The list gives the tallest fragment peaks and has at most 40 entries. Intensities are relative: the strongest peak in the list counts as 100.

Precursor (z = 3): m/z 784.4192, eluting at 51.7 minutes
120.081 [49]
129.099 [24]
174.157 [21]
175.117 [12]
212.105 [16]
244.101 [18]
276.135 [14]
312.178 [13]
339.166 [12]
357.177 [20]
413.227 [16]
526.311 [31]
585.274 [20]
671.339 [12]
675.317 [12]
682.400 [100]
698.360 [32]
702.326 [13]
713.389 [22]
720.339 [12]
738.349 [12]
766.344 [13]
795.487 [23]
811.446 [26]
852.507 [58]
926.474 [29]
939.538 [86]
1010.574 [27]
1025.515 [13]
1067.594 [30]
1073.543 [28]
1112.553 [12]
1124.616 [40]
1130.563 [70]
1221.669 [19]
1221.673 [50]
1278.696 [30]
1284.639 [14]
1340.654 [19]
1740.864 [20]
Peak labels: {"175.117": "y1 +R", "312.178": "y2 +H", "413.227": "y3 +T", "526.311": "y4 +L", "682.400": "y6 +GV", "795.487": "y7 +L", "852.507": "y8 +G", "939.538": "y9 +S", "1010.574": "y10 +A", "1067.594": "y11 +G", "1124.616": "y12 +G", "1221.669": "y13 +P", "1278.696": "y14 +G", "713.389": "y15(2+) +F", "276.135": "b2 +FQ", "585.274": "b5 +ATH", "698.360": "b6 +I", "811.446": "b7 +L", "926.474": "b8 +D", "1073.543": "b9 +F", "1130.563": "b10 +G", "1284.639": "b12 +PG", "671.339": "b13(2+) +G", "1112.553": "b10-H2O", "212.105": "GPG internal", "120.081": "Imm-F"}
First choice: FQATHILDFGPGGASGLGVLTHR [very likely, 90%]
Modifications: none
Error: +7.5 ppm
Intensity explained: 76%
Bond coverage: 18 of 22
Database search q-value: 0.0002
Order not shown by the fragments: F1-Q2, A3-H5, G18-V19

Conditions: Cleaved with trypsin.